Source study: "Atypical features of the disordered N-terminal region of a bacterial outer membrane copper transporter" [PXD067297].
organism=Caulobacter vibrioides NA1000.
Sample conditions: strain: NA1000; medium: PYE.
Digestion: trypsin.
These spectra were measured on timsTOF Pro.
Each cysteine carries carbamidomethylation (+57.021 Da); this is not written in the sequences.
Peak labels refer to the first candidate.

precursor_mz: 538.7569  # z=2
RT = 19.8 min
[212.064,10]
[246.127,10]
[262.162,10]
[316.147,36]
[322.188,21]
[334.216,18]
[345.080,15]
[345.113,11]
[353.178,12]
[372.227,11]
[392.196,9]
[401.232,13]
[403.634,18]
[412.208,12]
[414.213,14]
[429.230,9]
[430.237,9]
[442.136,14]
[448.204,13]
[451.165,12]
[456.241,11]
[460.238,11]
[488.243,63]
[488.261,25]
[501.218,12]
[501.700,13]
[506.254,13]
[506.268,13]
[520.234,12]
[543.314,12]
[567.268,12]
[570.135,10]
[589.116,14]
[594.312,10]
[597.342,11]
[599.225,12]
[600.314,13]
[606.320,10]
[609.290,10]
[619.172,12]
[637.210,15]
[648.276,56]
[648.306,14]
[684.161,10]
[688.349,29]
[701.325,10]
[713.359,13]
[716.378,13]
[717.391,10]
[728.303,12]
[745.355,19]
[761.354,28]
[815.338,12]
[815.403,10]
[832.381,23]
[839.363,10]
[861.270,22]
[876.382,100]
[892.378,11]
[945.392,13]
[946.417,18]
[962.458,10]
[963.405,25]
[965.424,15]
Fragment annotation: 316.147 (b(3)), 429.230 (b(4)), 488.243 (y(4)), 501.218 (int CPSR), 648.276 (y(5)), 761.354 (y(6)), 876.382 (y(7)), 945.392 (y(8)-H2O), 963.405 (y(8))
Call: ISDLCPSRE
Posterior probability: 99%
Other possibilities: none
Modified residues: only the fixed ones
Chemical formula: C43H73N13O17S
Theoretical neutral mass: 1075.4968 Da
Share of listed intensity explained: 32%
Backbone bonds with an ion: 5 of 8
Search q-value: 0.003
Protein match: Endonuclease III (nth, A0A0H3CCN1)
Protein positions: 228-236
Observed mass: 1075.499 Da